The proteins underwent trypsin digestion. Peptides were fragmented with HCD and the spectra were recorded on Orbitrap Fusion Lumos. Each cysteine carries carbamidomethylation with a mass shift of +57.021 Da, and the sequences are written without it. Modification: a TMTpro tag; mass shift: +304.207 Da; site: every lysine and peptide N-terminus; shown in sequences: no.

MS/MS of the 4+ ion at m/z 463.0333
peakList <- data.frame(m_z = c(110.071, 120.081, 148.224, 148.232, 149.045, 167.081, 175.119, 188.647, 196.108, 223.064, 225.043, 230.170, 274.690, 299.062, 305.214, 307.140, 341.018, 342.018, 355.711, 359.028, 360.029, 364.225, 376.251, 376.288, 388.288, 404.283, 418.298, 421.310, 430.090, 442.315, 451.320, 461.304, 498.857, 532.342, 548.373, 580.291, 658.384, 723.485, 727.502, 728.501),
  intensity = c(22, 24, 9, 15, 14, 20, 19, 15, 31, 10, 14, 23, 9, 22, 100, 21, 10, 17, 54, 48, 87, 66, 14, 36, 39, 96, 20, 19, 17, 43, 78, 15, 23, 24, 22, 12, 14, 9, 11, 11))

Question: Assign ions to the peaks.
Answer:
y(1) +K: 451.320
y(2)^2+ +K: 442.315
y(3)^2+ +L: 498.857
b(1) +V: 404.283
b(2) +Q: 532.342
b(4)-H3PO4: 658.384
a(1): 376.288
cleaved tag: 305.214

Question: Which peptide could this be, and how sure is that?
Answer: VQGS(ph)PLKK 0.99

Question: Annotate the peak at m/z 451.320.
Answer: m/z 451.320 is identified as y(1), representing the last residue (K), charge 1+.

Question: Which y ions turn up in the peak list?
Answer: y1, y2 and y3.

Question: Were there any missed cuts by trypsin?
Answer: The sequence shows 1: after K7.

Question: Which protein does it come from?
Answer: A-kinase anchor protein 12 (AKAP12, Q02952), residues 511 to 518.